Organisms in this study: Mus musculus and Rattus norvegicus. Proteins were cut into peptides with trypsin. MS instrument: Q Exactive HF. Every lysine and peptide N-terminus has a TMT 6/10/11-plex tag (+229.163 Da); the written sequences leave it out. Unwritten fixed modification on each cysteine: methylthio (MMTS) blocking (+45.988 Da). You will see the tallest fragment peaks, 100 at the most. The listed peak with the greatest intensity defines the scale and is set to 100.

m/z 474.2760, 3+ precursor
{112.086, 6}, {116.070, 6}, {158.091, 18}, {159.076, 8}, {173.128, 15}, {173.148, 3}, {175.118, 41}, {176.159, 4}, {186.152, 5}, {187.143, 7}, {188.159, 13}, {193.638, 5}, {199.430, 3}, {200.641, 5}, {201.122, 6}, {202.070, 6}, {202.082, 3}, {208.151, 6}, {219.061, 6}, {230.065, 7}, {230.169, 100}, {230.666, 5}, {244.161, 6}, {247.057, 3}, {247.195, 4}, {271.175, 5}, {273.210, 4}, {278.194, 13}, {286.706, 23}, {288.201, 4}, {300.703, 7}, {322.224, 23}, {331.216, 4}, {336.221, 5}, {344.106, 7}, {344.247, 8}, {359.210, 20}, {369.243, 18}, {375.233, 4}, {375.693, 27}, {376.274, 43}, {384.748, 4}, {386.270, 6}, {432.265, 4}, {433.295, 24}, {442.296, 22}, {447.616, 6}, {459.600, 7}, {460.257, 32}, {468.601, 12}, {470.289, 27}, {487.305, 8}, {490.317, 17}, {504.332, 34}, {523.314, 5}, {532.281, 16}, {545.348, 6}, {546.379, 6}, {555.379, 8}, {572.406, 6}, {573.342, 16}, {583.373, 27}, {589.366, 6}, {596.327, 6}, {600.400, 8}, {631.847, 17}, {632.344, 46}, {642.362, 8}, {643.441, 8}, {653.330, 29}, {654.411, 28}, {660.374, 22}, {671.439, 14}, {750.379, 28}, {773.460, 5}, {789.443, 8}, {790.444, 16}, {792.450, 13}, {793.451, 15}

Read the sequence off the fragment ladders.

With a charge of 3+, the precursor at m/z 474.2760 amounts to 1419.806 Da as a neutral molecule.

y ions read from the C-terminal end; the starting point is water plus a proton (19.018):
y1 376.274: +357.256 = K(+229.16)
y2 504.332: +128.058 = Q
y3 653.330: +148.998 = C(+45.99)
y4 750.379: +97.049 = P
From the end of the y ladder to the whole peptide (MH+): 670.43 = an unassigned stretch

b ions read from the N-terminal end; the starting point is a proton (1.007):
b1 386.270: +385.263 = R with the terminal +229.16
b3 600.400: +214.130 = a gap (could be L/I + T, in either order)
b4 671.439: +71.039 = A

What the steps support is R<gap 214.130>APCQK; they leave the rest open.

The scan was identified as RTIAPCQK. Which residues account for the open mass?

214.130 Da is TI, whose residues add up to 214.132.
Total: 1419.810 Da calculated, 1419.806 Da from the precursor.

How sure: confident
Fragment matches: 112.086 = imm R-NH3; 193.638 = b(1)^2; 230.169 = intact tag; 244.161 = b(2)^2; 300.703 = b(3)^2; 336.221 = b(4)^2; 375.693 = y(4)^2; 376.274 = y(1); 384.748 = b(5)^2; 386.270 = b(1); 468.601 = parent-NH3^3; 470.289 = b(2)-NH3; 487.305 = y(2)-NH3; 504.332 = y(2); 572.406 = a(3); 583.373 = b(3)-NH3; 600.400 = b(3); 643.441 = a(4); 653.330 = y(3); 654.411 = b(4)-NH3; 671.439 = b(4); 750.379 = y(4)